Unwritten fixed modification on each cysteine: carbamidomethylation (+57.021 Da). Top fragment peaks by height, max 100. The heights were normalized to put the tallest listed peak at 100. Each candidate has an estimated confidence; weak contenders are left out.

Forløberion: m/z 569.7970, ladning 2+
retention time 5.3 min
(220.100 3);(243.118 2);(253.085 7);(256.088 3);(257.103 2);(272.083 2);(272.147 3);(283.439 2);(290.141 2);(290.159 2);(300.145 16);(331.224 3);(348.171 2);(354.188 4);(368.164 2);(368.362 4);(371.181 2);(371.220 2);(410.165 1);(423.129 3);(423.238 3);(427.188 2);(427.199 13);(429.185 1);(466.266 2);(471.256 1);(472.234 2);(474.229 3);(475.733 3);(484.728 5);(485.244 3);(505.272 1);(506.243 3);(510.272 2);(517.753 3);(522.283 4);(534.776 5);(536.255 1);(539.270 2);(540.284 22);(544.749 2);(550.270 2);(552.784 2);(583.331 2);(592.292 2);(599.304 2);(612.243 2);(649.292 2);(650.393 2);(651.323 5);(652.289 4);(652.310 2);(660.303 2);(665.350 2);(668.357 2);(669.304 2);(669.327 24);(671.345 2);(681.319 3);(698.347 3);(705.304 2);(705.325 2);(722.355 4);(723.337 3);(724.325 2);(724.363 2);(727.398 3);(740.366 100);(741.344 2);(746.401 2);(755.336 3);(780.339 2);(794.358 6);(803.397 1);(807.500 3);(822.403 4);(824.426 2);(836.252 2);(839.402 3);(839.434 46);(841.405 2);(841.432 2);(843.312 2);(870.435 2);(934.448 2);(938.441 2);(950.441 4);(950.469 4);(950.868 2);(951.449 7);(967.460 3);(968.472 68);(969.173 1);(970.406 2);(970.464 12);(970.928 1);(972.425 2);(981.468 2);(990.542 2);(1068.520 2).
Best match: AVEVAELHDR
Probability: 0.99
Modifications: none
Chemical formula: C48H79N15O17
Monoisotopic mass: 1137.5778 Da
Mass error: +1.4 ppm
Residues whose order the peaks leave open: A1-V2, D9-R10
Fragment annotation: {"290.141": "y2", "427.199": "y3", "475.733": "y8-H2O^2", "522.283": "y4-H2O", "540.284": "y4", "599.304": "b6", "651.323": "y5-H2O", "652.310": "y5-NH3", "669.327": "y5", "722.355": "y6-H2O", "723.337": "y6-NH3", "740.366": "y6", "822.403": "y7-NH3", "839.434": "y7", "950.469": "y8-H2O", "951.449": "y8-NH3", "968.472": "y8"}

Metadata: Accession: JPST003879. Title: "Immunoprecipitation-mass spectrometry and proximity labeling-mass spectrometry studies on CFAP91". The biological source of the sample is Mus musculus. The sample: method: nanoLC-MS/MS, timsTOF Pro. Enzyme used for proteolysis: trypsin.